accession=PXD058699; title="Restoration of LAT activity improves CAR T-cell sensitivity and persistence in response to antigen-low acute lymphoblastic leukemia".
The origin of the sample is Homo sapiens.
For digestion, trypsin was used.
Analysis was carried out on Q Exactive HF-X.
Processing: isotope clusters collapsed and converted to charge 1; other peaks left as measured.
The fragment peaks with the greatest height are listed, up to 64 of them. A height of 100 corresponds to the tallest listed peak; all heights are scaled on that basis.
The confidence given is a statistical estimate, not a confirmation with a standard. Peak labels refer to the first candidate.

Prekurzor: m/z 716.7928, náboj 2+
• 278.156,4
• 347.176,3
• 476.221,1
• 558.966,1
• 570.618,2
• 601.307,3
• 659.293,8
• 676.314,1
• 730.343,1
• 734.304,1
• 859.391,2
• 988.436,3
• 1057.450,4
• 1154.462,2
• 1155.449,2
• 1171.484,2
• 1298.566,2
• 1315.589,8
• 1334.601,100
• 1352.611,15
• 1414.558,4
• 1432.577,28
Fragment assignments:
* 278.16 = b2
* 347.18 = b3-H3PO4
* 476.22 = b4-H3PO4
* 601.31 = y5
* 730.34 = y6
* 734.30 = b6-H3PO4
* 859.39 = y7
* 988.44 = y8
* 1057.45 = y9-H3PO4
* 1154.46 = b10-H3PO4
* 1155.45 = y9
* 1432.58 = parent
Best candidate: R(+6.02)DS(+79.97)EEEFGSER(+6.02) (90%)
Theoretical neutral mass: 1431.5706 Da; Intensity explained: 27%; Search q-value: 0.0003; From protein: Chromodomain-helicase-DNA-binding protein 3 (CHD3, Q12873); Organism: Homo sapiens; Neutral mass: 1431.571 Da; Stretches of unproven order: R1-D2, F7-R11